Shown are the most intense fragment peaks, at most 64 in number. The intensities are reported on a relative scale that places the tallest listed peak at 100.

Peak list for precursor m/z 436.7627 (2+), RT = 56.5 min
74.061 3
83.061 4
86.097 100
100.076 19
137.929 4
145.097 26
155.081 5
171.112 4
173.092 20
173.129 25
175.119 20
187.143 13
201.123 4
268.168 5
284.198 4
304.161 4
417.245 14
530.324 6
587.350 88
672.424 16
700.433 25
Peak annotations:
mz,ion
74.061,imm(T)
86.097,imm(L/I)
145.097,a2
155.081,b2-18
171.112,int. IG
173.092,b2
175.119,y1
268.168,b3-18
284.198,int. IGL
304.161,y2
417.245,y3
530.324,y4
587.350,y5
700.433,y6
Interpretation: ATIGLLER, probability 99%
Modifications: none; Elemental formula: C38H69N11O12; Theoretical neutral mass: 871.5127 Da; Error: -2.1 ppm; Explained intensity: 79%; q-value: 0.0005; Precursor neutral mass: 871.511 Da

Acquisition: Organism(s): Microbacterium sp. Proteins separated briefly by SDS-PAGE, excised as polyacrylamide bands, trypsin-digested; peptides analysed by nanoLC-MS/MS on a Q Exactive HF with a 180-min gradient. Sample details: strain: Viu2A. Cleavage enzyme: trypsin. Measurements were performed with Q Exactive HF as the instrument.